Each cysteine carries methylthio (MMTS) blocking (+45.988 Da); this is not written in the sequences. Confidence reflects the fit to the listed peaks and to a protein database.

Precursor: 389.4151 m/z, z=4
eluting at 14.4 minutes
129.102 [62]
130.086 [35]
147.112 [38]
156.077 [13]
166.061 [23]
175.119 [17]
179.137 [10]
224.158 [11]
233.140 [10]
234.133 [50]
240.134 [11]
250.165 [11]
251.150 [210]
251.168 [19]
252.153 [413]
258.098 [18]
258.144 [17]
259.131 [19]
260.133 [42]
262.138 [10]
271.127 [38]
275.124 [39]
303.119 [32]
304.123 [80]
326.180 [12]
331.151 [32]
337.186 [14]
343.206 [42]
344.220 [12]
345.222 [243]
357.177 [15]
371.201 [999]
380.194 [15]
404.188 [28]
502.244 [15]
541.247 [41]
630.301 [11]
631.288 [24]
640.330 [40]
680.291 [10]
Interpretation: SEHSDEDTIHNDR (confidence 50%)
Precursor neutral mass: 1553.631 Da
Peak labels: y(4) (541.247), y(4)^2 (271.127), y(3) (404.188), y(1) (175.119)

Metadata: Sample from Marchantia polymorpha. Digestion protease: trypsin. Instrument = Orbitrap Exploris 480; fragmentation = HCD.